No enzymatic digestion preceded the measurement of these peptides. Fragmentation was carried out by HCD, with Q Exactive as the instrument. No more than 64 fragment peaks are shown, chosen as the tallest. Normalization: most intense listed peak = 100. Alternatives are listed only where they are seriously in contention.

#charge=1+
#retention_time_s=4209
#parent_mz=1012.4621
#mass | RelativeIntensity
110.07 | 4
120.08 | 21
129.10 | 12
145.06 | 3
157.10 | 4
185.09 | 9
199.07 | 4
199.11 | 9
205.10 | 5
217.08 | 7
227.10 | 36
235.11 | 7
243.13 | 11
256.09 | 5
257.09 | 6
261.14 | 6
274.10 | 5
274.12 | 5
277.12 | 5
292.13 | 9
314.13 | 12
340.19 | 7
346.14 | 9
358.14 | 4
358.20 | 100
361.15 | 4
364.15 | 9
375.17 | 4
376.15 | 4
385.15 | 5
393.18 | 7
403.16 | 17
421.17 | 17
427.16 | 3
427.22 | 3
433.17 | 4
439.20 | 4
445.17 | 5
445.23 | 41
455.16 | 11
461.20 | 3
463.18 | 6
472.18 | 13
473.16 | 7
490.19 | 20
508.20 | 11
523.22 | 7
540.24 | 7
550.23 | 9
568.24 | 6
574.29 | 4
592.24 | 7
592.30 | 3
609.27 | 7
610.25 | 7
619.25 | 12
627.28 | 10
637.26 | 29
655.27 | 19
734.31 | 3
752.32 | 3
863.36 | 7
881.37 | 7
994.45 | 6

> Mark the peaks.
120.08 imm. F; 145.06 int. GS; 157.10 int. SP-CO; 185.09 int. SP; 199.07 int. SE-H2O; 199.11 int. PE-CO; 205.10 b2; 217.08 int. SE; 227.10 int. PE; 235.11 int. FS; 243.13 y2-H2O; 256.09 int. GSE-H2O; 261.14 y2; 274.10 int. GSE; 277.12 int. EF; 292.13 b3; 314.13 int. SPE; 340.19 y3-H2O; 346.14 int. SEF-H2O; 358.20 y3; 364.15 int. SEF; 393.18 a4; 403.16 b4-H2O; 421.17 b4; 427.22 y4-H2O; 445.23 y4; 461.20 int. EFSP; 540.24 a5; 550.23 b5-H2O; 568.24 b5; 574.29 y5-H2O; 592.30 y5; 627.28 a6; 637.26 b6-H2O; 655.27 b6; 734.31 b7-H2O; 752.32 b7; 863.36 b8-H2O; 881.37 b8; 994.45 precursor-H2O

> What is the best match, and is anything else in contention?
FGSEFSPEL (99%)

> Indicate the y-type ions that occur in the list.
y2, y3, y4 and y5.

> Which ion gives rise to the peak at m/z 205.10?
m/z 205.10 represents b2, namely the first 2 residues (FG), charge 1+.